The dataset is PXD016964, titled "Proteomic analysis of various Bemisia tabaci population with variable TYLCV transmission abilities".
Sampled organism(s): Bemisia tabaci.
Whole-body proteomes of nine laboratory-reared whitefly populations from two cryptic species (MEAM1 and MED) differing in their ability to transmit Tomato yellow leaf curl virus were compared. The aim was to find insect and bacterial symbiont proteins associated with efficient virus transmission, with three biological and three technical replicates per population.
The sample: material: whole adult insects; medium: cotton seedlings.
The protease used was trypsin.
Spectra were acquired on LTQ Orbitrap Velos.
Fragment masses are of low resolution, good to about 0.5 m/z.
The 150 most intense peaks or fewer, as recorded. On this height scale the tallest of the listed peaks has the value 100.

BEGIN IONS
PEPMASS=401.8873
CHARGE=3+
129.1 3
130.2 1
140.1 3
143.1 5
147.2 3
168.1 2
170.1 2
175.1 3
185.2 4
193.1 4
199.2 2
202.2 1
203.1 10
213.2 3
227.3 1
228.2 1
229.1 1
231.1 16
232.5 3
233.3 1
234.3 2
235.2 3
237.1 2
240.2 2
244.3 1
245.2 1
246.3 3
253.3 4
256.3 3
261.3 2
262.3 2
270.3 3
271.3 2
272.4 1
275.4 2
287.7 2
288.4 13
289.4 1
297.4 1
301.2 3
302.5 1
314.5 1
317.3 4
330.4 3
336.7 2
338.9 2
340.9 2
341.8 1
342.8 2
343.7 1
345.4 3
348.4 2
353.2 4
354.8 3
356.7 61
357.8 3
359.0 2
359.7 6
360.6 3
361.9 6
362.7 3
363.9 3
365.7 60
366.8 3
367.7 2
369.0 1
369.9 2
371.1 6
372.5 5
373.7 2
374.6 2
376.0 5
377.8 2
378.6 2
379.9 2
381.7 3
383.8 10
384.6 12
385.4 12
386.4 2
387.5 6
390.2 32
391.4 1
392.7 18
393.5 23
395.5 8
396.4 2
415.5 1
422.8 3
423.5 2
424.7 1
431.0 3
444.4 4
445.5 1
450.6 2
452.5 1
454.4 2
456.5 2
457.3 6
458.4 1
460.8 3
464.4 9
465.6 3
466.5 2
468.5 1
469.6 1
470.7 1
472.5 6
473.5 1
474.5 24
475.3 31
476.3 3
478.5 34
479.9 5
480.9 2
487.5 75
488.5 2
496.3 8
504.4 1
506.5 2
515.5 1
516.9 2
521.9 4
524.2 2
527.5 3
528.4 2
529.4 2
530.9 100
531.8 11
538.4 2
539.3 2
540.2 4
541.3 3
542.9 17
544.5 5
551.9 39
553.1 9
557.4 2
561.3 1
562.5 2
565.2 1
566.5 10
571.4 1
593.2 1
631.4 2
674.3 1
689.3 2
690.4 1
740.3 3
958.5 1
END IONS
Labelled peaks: 147.2 y1 | 203.1 a2 | 231.1 b2 | 246.3 y2 | 365.7 y6²⁺ | 472.5 y4 | 473.5 y4 13C | 475.3 b4 | 476.3 b4 13C | 478.5 y8-H2O²⁺ | 487.5 y8²⁺ | 542.9 y9-H2O²⁺ | 551.9 y9²⁺
Rank 1: TEEDEKLIVK
Estimated confidence: secure
Alternative assignments: none close
PTMs: none
Formula: C52H90N12O20
Monoisotopic mass: 1202.6394 Da
Precursor error: +0.5 ppm
Intensity explained: 32%
Organism: Bemisia tabaci